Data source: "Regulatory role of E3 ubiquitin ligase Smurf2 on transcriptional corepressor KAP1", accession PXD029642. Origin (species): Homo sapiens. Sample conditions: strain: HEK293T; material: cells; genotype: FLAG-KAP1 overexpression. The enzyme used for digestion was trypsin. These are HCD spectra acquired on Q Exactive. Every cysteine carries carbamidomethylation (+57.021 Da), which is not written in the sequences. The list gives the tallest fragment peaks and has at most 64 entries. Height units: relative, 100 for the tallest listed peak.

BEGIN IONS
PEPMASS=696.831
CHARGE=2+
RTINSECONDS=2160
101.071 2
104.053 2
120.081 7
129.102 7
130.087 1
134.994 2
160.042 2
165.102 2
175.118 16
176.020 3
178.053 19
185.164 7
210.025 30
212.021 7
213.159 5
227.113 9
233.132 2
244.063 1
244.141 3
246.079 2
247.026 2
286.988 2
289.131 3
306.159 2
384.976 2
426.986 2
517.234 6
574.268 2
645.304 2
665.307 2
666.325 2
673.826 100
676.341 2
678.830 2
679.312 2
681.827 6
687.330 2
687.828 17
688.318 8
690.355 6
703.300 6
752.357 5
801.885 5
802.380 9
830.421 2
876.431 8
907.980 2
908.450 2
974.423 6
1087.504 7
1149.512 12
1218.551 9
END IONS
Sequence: SRSGEGEVS(+27.99)GLMR
Estimated confidence: probable
Runners-up: none
Formula: C54H93N19O22S
Theoretical neutral mass: 1391.6463 Da
Intensity explained: 35%
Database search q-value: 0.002
Taxon: Homo sapiens
Peak labels:
y1 175.118
y2 306.159
y6 690.355
y8 876.431
y11 1149.512
b2 244.141
b5 517.234
b6 574.268
b7 703.300
b8 802.380
b10 974.423
b11 1087.504
b12 1218.551
y2-NH3 289.131
b2-NH3 227.113
prec-H2O^2+ 687.828
prec-NH3^2+ 688.318
imm. M 104.053